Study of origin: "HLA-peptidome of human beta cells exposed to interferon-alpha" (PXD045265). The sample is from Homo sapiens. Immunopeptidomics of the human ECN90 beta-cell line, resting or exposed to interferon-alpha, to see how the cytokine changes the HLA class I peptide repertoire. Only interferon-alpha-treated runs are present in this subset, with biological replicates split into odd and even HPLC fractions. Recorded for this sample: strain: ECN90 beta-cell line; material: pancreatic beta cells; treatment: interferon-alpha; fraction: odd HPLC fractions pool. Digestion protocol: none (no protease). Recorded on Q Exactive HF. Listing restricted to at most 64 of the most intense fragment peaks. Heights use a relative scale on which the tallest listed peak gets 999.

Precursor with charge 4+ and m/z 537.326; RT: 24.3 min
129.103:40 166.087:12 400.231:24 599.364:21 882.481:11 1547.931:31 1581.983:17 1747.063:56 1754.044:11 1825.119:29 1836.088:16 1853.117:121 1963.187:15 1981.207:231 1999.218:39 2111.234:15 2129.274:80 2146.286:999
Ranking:
* RKDAKSVKIKKNKDNVKF | 90%
Modified residues: none; Monoisotopic mass: 2145.2746 Da; Share of listed intensity explained: 89%; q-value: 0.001; Source protein: Large ribosomal subunit protein eL38 (RPL38, P63173); Protein positions: 17-34
Ions assigned: 166.087 is y1, 1547.931 is y13, 1747.063 is y15, 400.231 is b3, 599.364 is b5, 1754.044 is b15, 1853.117 is b16, 1981.207 is b17, 1836.088 is b16-NH3, 1963.187 is b17-H2O, 1825.119 is a16, 2146.286 is p